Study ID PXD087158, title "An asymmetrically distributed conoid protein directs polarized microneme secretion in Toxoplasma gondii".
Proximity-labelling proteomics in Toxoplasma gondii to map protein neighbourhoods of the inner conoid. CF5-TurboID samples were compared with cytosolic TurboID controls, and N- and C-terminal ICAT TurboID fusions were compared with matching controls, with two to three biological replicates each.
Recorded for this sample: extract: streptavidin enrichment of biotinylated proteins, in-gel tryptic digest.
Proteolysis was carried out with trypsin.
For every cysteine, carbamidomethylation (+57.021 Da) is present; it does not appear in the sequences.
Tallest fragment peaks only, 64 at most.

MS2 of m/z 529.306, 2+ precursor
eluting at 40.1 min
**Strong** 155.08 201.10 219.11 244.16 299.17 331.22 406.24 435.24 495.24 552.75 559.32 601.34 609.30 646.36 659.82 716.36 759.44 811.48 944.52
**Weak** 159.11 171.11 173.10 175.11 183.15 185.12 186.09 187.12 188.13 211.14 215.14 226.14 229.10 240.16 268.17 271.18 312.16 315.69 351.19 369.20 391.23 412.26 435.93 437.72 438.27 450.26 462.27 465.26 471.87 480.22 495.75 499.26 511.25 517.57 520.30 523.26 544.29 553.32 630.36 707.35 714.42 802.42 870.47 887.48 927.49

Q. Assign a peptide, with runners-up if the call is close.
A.
* IGQLSPAFPK	0.99

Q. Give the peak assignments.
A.
- 244.16: y2
- 391.23: y3
- 462.27: y4
- 559.32: y5
- 646.36: y6
- 759.44: y7
- 944.52: y9
- 171.11: b2
- 299.17: b3
- 412.26: b4
- 870.47: y8-NH3
- 435.24: y8-H2O^2+
- 927.49: y9-NH3
- 271.18: a3
- 520.30: precursor-H2O^2+

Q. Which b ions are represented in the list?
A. b2, b3 and b4.

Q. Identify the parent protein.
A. CW-type domain-containing protein (TGME49_244120, S8FA60), residues 1712 to 1721.

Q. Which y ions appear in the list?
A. y2, y3, y4, y5, y6, y7 and y9.